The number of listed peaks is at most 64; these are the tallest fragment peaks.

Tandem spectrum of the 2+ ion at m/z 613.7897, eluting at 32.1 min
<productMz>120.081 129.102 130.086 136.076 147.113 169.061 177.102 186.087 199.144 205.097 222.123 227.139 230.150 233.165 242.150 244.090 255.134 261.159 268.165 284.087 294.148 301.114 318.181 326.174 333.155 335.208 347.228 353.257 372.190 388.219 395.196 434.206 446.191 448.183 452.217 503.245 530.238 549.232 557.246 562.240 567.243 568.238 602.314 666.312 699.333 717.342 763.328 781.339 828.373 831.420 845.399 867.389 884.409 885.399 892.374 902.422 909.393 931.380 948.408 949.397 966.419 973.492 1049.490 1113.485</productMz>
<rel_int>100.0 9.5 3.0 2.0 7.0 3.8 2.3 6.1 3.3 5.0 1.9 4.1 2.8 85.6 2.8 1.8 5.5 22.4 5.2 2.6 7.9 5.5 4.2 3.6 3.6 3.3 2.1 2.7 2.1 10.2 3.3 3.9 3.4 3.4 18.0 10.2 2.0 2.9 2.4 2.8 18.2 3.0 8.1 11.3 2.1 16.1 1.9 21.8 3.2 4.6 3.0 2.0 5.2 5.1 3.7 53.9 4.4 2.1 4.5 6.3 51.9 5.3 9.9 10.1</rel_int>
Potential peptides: {"LFGQDVDGTM(ox)K": "fairly confident, 95%"}
Modifications: oxidation on M10; Chemical formula: C52H83N13O19S; Calculated monoisotopic mass: 1225.5649 Da; Share of listed intensity explained: 86%; Neutral mass: 1225.565 Da
Labelled peaks:
m/z 120.08: F immonium
m/z 129.10: y1-H2O
m/z 130.09: y1-NH3
m/z 147.11: y1
m/z 177.10: int FG-CO
m/z 186.09: int GQ
m/z 205.10: int FG
m/z 230.15: y2-CH4SO
m/z 233.17: a2
m/z 244.09: int QD
m/z 261.16: b2
m/z 294.15: y2
m/z 301.11: int GQD
m/z 318.18: b3
m/z 333.16: int FGQ
m/z 388.22: y4-CH4SO
m/z 395.20: y3
m/z 434.21: y4-H2O
m/z 448.18: int FGQD
m/z 452.22: y4
m/z 503.25: y5-CH4SO
m/z 549.23: y5-H2O
m/z 557.25: y10²⁺
m/z 567.24: y5
m/z 602.31: y6-CH4SO
m/z 666.31: y6
m/z 717.34: y7-CH4SO
m/z 763.33: y7-H2O
m/z 781.34: y7
m/z 845.40: y8-CH4SO
m/z 892.37: y8-NH3
m/z 902.42: y9-CH4SO
m/z 909.39: y8
m/z 948.41: y9-H2O
m/z 949.40: y9-NH3
m/z 966.42: y9
m/z 1049.49: y10-CH4SO
m/z 1113.49: y10

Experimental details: Experimental condition: organism: Metallosphaera javensis and Candidatus Micrarchaeota ARM-1; material: whole cells; treatment: co-culture with symbiont ARM-1. Protease used: trypsin. MS/MS on Orbitrap Exploris 480, fragmentation by HCD.